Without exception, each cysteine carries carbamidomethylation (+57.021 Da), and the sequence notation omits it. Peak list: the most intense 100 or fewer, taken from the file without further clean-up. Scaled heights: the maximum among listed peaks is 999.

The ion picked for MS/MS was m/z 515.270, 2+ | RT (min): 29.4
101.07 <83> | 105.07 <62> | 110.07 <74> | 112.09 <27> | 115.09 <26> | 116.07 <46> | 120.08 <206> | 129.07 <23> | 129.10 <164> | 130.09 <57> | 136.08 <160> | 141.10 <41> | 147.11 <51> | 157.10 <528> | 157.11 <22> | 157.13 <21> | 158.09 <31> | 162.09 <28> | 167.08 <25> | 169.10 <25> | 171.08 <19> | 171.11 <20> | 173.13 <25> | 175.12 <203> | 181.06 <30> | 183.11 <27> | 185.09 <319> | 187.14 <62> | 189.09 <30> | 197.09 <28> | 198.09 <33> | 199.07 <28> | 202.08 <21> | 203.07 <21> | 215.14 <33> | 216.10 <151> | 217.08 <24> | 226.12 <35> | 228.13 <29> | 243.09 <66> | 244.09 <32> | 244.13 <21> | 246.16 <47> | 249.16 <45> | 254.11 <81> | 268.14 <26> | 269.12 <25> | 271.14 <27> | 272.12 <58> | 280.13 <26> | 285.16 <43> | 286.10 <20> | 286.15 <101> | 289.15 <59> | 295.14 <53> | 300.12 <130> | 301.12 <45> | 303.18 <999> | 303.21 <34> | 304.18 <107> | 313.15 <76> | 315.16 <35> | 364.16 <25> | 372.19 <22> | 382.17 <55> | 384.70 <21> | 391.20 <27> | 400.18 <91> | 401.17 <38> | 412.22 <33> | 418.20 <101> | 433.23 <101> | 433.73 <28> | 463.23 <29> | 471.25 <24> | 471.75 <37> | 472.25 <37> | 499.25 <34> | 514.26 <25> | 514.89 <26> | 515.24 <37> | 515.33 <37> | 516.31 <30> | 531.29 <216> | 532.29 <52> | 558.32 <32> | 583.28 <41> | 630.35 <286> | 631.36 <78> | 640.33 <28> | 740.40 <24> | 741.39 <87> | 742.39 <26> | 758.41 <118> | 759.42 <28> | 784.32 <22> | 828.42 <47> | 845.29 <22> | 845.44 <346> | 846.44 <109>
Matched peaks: 101.07 imm(Q) | 112.09 imm(R-NH3) | 157.10 a2+ | 157.11 y1-H2O+ | 158.09 y1-NH3+ | 167.08 b2-H2O+ | 175.12 y1+ | 185.09 b2+ | 198.09 int SQ-H2O | 216.10 int SQ | 228.13 int QV | 244.09 int DQ | 244.13 a3+ | 254.11 b3-H2O+ | 272.12 b3+ | 285.16 y2-H2O+ | 286.15 y2-NH3+ | 295.14 int PSQ-H2O | 303.18 y2+ | 304.18 y2+ isotope | 313.15 int PSQ | 315.16 int SQV | 372.19 a4+ | 382.17 b4-H2O+ | 400.18 b4+ | 401.17 y3-NH3+ | 412.22 int PSQV | 418.20 y3+ | 463.23 y8-NH3++ | 471.25 a5+ | 471.75 y8++ | 472.25 y8++ isotope | 499.25 b5+ | 531.29 y4+ | 532.29 y4+ isotope | 630.35 y5+ | 631.36 y5+ isotope | 640.33 int PSQVLD | 740.40 y6-H2O+ | 741.39 y6-NH3+ | 742.39 y6-NH3+ isotope | 758.41 y6+ | 759.42 y6+ isotope | 828.42 y7-NH3+ | 845.44 y7+ | 846.44 y7+ isotope
Interpretation: SPSQVLDQR - very strong
PTMs: none | Calculated mass: 1028.5251 Da | Explained intensity: 67% | Bond coverage: 8 of 8 | Observed mass: 1028.525 Da | Order not shown by the fragments: none

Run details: Proteolysis was carried out with trypsin. Instrument: Q Exactive, HCD.